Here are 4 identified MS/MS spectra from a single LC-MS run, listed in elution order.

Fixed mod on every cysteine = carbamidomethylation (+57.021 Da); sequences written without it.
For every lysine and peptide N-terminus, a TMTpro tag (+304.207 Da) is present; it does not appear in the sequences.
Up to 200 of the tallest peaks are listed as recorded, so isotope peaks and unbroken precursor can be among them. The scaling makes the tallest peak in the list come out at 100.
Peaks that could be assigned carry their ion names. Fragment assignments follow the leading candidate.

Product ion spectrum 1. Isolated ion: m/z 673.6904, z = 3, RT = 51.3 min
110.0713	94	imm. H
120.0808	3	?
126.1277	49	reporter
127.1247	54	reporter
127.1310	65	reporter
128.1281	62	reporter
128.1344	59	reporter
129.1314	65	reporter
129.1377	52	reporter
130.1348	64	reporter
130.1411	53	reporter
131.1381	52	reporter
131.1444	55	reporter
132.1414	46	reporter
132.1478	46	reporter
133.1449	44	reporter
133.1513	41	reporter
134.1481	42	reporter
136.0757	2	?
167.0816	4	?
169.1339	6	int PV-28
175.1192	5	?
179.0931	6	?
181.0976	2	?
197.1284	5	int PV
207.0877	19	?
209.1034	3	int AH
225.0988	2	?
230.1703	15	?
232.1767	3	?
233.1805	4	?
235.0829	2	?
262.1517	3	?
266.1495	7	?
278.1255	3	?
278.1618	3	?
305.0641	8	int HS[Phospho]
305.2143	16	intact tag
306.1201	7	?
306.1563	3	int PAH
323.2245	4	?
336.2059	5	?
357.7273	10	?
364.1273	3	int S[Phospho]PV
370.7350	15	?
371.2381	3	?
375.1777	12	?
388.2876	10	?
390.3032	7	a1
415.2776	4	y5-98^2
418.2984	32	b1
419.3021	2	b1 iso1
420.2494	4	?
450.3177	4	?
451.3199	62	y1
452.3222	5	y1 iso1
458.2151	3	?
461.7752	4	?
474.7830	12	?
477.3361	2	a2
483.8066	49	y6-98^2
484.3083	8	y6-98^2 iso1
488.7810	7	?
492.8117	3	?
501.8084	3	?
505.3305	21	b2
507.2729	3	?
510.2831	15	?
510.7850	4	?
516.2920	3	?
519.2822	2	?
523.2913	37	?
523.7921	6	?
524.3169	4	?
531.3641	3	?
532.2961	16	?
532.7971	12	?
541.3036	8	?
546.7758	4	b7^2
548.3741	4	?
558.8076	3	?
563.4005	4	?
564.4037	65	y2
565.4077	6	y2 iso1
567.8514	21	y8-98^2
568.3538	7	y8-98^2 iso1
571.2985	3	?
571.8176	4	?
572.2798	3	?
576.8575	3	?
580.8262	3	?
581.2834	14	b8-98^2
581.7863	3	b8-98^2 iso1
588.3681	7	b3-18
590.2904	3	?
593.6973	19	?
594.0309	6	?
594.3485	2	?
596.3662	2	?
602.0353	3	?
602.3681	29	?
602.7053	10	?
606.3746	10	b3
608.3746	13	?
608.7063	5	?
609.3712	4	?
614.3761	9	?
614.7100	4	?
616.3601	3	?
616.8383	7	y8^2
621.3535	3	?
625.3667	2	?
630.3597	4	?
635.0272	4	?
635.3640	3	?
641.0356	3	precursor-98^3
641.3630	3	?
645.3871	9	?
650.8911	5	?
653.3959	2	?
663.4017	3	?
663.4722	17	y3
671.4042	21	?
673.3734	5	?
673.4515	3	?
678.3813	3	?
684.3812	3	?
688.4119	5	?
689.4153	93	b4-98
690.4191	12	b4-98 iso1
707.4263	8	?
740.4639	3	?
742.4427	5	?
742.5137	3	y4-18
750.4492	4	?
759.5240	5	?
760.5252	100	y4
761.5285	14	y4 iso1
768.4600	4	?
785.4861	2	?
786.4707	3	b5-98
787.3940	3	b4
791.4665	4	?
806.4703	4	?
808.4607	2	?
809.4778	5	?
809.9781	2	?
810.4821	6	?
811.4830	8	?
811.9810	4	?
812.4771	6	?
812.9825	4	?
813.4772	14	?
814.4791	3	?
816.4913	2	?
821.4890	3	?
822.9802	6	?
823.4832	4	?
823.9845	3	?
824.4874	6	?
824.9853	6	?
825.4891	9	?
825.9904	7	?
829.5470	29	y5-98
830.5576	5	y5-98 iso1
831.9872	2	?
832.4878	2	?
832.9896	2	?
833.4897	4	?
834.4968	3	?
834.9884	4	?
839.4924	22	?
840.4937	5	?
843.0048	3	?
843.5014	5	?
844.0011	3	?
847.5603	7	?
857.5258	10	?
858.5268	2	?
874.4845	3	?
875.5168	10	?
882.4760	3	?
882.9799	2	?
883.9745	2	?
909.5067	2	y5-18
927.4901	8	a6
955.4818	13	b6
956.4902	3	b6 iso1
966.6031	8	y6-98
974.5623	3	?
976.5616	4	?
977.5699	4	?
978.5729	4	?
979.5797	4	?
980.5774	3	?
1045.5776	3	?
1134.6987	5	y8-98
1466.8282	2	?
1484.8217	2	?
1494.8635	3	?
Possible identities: {"LSTT[Phospho]PAHS[Phospho]PVLK": 0.98}

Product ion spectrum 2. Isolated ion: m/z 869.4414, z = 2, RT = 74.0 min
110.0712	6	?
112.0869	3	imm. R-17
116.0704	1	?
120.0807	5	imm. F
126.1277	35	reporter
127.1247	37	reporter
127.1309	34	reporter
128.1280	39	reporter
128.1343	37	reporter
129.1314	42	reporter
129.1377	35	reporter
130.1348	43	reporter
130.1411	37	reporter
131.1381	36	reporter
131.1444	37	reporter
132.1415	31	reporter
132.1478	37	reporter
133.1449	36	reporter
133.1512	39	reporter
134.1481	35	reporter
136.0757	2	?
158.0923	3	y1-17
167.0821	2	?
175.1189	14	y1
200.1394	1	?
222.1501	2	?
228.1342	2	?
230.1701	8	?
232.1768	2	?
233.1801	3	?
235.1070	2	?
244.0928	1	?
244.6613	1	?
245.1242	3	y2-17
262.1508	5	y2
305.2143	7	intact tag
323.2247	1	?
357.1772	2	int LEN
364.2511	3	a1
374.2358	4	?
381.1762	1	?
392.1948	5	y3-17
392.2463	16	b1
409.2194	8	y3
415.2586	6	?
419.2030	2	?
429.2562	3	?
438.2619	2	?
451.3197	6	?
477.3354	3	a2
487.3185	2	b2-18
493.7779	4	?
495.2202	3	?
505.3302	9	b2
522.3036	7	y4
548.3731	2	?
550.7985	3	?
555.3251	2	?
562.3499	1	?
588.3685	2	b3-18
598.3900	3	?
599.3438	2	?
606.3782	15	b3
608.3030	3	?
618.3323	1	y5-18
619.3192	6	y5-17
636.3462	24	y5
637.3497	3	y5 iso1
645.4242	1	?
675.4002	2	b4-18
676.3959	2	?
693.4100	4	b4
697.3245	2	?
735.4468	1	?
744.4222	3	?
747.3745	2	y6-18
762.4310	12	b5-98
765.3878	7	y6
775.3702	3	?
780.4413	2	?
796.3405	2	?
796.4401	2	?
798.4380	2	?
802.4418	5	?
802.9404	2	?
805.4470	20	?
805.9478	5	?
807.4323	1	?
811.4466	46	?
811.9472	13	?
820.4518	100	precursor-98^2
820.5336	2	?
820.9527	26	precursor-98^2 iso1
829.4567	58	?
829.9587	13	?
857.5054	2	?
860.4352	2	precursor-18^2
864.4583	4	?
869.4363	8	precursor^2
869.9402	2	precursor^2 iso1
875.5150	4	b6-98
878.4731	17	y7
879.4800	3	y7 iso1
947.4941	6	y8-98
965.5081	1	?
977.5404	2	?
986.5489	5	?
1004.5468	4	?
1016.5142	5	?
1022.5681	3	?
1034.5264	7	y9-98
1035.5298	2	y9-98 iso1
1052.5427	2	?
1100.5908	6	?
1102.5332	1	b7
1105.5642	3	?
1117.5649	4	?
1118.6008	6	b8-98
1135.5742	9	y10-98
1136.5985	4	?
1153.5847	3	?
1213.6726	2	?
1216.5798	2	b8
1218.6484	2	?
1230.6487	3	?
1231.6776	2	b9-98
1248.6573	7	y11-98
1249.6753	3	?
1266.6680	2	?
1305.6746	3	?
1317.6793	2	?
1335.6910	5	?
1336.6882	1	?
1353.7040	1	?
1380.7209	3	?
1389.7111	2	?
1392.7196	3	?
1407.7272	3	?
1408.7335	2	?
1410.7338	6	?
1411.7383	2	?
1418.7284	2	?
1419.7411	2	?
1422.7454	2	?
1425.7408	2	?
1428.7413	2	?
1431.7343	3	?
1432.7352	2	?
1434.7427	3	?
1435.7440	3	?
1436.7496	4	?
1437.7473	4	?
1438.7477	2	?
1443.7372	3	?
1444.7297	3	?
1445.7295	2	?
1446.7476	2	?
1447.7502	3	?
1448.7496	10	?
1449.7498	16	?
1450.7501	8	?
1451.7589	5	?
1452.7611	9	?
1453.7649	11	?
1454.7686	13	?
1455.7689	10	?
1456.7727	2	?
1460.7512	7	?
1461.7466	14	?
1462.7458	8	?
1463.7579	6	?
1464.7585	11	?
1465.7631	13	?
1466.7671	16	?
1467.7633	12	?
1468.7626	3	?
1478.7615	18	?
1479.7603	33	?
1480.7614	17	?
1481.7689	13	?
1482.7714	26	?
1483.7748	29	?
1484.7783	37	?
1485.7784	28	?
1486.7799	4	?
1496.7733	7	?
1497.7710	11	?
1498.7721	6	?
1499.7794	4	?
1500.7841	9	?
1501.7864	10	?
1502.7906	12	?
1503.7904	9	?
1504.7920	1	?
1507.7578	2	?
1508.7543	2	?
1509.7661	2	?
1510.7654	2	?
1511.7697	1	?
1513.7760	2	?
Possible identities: {"SLTSS[Phospho]LENIFSR": 0.99}

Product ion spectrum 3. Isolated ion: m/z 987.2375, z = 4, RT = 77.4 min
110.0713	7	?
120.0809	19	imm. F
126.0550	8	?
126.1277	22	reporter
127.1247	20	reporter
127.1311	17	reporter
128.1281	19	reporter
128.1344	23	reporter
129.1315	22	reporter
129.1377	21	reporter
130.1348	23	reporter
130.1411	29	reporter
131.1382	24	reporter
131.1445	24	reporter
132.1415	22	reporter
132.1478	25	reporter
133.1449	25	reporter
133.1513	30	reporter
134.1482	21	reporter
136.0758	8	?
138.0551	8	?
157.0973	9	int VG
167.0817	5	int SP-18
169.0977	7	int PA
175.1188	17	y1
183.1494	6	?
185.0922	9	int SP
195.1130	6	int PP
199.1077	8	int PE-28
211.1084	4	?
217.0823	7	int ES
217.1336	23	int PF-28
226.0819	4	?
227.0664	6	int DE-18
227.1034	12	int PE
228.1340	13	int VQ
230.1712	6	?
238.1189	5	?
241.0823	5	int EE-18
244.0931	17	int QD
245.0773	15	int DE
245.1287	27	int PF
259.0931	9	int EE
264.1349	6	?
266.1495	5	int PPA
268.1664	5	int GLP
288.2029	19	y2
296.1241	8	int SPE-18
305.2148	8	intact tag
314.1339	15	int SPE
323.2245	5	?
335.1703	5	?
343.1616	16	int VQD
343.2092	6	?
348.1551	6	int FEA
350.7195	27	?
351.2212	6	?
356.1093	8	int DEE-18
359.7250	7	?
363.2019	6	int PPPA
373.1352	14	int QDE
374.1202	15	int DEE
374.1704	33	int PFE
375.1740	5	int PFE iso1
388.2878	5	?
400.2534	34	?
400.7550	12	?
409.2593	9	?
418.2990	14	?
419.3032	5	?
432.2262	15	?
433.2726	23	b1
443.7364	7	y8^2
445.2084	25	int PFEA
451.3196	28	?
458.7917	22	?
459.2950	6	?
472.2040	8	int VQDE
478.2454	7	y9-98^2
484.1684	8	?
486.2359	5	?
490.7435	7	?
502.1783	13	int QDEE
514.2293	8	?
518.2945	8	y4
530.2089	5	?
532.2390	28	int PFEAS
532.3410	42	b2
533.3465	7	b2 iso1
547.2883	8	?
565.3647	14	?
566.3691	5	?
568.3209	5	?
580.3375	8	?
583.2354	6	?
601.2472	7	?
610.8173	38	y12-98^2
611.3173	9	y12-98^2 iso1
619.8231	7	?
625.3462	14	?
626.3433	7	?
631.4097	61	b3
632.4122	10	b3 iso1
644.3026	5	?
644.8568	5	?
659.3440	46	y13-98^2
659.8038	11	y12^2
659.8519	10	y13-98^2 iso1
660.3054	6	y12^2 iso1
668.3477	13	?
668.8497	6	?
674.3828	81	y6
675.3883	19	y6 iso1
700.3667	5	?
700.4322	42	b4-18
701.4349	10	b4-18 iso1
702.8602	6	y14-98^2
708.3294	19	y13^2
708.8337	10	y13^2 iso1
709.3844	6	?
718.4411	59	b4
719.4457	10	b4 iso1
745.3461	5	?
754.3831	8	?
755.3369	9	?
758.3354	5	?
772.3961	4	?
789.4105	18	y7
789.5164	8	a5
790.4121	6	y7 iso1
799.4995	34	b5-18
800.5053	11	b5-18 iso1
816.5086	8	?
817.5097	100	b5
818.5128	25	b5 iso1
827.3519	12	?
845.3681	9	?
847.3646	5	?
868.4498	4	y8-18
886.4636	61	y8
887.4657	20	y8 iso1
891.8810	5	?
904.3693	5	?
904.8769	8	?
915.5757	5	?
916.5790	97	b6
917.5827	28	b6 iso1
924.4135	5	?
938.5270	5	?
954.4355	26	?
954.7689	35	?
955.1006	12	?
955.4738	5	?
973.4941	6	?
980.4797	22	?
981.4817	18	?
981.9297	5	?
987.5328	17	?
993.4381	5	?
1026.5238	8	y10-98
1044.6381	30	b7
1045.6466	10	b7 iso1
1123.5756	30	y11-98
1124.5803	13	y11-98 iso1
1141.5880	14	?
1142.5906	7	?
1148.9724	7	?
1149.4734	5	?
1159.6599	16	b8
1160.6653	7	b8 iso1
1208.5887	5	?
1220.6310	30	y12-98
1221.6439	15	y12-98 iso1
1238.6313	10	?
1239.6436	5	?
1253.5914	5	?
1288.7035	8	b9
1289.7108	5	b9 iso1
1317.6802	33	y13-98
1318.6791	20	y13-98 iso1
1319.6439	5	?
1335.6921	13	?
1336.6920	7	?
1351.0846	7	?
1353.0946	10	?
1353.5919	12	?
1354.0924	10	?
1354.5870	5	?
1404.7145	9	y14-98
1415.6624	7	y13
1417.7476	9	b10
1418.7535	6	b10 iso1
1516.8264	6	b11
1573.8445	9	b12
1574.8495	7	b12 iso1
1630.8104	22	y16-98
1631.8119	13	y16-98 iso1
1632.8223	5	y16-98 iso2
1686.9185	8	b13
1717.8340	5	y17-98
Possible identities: {"QVVSVVQDEEVGLPFEASPESPPPAS[Phospho]PDGVTEIR": 0.98}

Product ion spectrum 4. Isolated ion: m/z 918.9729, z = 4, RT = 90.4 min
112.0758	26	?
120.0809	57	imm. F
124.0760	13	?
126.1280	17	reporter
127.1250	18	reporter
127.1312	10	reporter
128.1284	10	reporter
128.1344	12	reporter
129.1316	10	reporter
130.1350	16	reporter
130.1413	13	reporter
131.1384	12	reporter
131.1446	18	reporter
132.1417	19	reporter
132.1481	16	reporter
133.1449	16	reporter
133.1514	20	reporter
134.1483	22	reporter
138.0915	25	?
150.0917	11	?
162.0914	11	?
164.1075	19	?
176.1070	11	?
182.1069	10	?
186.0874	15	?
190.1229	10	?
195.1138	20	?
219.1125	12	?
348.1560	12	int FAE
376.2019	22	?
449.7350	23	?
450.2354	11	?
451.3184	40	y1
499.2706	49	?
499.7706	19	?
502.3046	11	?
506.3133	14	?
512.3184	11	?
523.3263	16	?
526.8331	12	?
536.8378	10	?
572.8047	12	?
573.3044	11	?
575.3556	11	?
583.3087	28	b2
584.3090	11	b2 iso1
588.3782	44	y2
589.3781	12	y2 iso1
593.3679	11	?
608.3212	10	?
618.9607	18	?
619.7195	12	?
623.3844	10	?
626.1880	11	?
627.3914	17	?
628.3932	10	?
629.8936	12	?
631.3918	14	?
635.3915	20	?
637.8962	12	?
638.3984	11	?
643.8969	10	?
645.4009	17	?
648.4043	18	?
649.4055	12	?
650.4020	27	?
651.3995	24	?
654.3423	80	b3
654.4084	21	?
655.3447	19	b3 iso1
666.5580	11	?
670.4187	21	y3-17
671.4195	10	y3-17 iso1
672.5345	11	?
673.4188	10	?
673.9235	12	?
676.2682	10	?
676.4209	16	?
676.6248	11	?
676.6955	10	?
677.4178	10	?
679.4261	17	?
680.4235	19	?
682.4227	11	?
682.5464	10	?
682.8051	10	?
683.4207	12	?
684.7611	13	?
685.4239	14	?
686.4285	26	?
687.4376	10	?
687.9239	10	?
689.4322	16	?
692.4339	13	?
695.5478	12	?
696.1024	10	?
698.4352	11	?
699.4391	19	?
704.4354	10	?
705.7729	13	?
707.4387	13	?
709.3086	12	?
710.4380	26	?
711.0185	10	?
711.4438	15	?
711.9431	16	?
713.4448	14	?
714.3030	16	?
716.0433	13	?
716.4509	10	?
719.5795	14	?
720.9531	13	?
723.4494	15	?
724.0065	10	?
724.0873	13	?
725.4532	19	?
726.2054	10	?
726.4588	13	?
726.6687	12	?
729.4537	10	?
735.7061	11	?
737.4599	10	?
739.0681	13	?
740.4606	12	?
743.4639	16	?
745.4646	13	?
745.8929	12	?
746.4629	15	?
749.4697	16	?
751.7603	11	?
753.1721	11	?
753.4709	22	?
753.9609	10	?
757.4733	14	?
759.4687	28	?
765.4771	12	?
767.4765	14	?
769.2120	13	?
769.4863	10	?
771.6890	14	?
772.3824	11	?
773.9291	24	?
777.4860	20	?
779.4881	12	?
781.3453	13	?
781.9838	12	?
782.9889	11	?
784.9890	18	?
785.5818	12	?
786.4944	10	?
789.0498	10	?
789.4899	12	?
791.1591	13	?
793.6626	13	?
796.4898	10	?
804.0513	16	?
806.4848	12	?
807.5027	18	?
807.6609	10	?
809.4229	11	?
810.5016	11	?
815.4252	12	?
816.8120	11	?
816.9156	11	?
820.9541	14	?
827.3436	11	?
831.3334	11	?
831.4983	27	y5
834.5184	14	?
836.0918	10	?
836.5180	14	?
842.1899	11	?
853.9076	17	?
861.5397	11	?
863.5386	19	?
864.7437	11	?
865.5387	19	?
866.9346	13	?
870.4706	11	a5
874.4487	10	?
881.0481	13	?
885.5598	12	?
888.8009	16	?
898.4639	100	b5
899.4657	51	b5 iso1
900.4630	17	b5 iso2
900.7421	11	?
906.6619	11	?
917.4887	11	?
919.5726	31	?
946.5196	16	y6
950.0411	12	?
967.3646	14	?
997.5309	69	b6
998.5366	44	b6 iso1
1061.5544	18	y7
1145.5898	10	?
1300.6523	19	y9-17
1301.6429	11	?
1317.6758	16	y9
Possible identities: {"YDAPFVFAEVNADVVDWIQQDDGSVHK": 0.90}

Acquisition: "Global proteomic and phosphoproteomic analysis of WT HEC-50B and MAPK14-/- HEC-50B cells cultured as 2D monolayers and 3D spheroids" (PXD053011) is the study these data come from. The sample originates from Homo sapiens. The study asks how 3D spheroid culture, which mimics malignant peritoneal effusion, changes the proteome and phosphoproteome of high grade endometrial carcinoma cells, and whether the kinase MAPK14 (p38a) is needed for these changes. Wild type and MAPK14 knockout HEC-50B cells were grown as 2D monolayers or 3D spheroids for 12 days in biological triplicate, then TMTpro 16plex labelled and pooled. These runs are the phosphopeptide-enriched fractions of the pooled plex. CSK lysis, reduction/alkylation, LysC/trypsin digestion, TMTpro 16plex labelling, pooling, high pH reversed-phase fractionation, Fe-NTA phosphopeptide enrichment; nanoLC on Aurora C18, 100 min gradient, Orbitrap Exploris 480 turboTMTpro, HCD. Experimental condition: strain: HEC-50B; material: cells; time: 12 days culture; extract: phosphopeptides (Fe-NTA enrichment); mixed conditions: wild type and MAPK14 knockout, 2D monolayer and 3D spheroid; fraction: 1. Peptides were generated by digestion with trypsin. Spectra were recorded on Orbitrap Exploris 480 using HCD fragmentation.